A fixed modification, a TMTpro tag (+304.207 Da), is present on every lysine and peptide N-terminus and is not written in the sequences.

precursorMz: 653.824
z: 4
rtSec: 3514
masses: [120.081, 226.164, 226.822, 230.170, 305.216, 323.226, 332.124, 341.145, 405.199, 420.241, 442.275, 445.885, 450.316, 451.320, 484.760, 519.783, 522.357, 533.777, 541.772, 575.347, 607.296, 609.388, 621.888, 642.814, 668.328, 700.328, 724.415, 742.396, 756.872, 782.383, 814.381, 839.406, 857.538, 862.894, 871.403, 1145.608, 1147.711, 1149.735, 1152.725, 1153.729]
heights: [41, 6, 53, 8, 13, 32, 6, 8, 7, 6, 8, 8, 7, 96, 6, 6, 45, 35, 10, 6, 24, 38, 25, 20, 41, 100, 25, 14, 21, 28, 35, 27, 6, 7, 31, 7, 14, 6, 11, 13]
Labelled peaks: immonium F = 120.08, y1^2 = 226.16, tag ion = 305.22, y1 = 451.32, y2 = 522.36, b6^2 = 533.78, y7-18^2 = 541.77, b7^2 = 607.30, y3 = 609.39, b8^2 = 642.81, b9^2 = 700.33, y4 = 724.42, b10^2 = 756.87, b11^2 = 814.38, b12-17^2 = 862.89, b12^2 = 871.40
Proposed peptide: YRPETDM(+15.99)ADLDNFDSAK
Est. probability: 0.99
Modifications: oxidation on M7
Molecular formula: C100[13C]14H176N24[15N]4O39S
Calculated mass: 2611.2721 Da
Bond coverage: 11 of 16
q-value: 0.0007
Neutral mass: 2611.267 Da

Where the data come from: Protease: trypsin. What were the spectra measured on? Orbitrap Fusion Lumos.